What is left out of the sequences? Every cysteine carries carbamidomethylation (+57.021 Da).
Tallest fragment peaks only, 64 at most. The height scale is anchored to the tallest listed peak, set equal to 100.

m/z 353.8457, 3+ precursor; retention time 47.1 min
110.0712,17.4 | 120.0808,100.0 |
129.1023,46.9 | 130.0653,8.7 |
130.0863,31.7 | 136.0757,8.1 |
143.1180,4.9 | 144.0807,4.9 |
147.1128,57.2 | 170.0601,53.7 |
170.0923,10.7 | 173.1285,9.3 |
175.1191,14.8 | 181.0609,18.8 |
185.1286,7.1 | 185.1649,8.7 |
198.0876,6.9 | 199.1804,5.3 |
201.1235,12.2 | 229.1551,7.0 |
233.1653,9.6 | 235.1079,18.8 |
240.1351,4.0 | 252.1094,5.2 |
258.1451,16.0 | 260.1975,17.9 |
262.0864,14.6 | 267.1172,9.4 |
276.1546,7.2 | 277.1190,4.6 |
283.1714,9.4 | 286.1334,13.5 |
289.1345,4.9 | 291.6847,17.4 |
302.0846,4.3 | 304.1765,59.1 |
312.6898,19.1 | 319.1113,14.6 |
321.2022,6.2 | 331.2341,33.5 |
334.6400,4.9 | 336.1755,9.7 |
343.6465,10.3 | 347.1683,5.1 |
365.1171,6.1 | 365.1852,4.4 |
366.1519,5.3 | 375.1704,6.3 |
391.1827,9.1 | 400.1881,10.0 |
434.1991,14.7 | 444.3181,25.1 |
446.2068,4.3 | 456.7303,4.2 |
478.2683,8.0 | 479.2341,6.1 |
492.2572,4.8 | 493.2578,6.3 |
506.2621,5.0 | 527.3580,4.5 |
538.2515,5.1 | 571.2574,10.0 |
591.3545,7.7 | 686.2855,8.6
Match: FLLDHSGDR (99%)
PTMs: none
Calculated monoisotopic mass: 1058.5145 Da
Residues whose order the peaks leave open: G7-D8
Peak identities: 110.0712 Imm-H; 120.0808 Imm-F; 175.1191 y1; 233.1653 a2; 286.1334 y5²⁺; 334.6400 y6-H2O²⁺; 343.6465 y6²⁺; 347.1683 y3; 391.1827 y7-H2O²⁺; 400.1881 y7²⁺; 434.1991 y4; 456.7303 y8²⁺; 571.2574 y5; 686.2855 y6

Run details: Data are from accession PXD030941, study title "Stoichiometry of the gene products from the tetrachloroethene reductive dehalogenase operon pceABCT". The analysed material came from Dehalobacter restrictus. Sonication lysis, ultracentrifugation into soluble and membrane fractions, RapiGest, reduction/alkylation, Trypsin/LysC digestion, C18 stage tip; nanoLC C18 150 min gradient on Orbitrap Exploris 480, DDA top10 HCD. Protease used: trypsin. The spectra come from Orbitrap Exploris 480, and fragmentation was by HCD.